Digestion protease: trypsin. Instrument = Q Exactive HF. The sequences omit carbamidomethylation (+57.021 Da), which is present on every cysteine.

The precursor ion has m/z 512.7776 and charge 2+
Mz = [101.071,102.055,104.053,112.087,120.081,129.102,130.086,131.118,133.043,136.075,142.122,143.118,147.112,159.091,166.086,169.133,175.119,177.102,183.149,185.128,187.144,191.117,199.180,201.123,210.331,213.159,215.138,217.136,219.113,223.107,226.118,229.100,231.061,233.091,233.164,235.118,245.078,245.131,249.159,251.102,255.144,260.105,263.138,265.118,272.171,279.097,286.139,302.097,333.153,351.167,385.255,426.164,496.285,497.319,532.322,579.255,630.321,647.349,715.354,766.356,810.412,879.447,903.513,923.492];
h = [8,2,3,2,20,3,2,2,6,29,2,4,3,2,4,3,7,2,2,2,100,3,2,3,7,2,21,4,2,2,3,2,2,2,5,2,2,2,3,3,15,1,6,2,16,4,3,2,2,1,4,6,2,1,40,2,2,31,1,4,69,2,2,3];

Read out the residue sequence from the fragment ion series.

The 2+ precursor ion, m/z 512.7776, has neutral mass 1023.541 Da.

Here is the y series, read from the C-terminus and starting from water plus a proton (19.018):
y1 175.119: +156.101 = R
y2 272.171: +97.052 = P
y3 385.255: +113.084 = L/I
y4 532.322: +147.067 = F
y5 647.349: +115.027 = D
y6 810.412: +163.063 = Y
y7 923.492: +113.080 = L/I
Gap from the last y ion to MH+: 101.06 = T

Match = TLYDFIPR, mass (calc.) = 1023.539 Da. The masses do not tell L from I, so that choice is not read from the ladders.

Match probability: 99%
Fragment annotation: 187.14 = a2+ | 810.41 = y6+ | 532.32 = y4+ | 647.35 = y5+ | 136.08 = immonium Y | 215.14 = b2+ | 120.08 = immonium F | 272.17 = y2+ | 255.14 = y2-NH3+ | 175.12 = y1+ | 426.16 = int. YDF | 385.26 = y3+ | 279.10 = int. YD | 251.10 = int. YD-CO | 923.49 = y7+ | 630.32 = y5-NH3+ | 112.09 = immonium R-NH3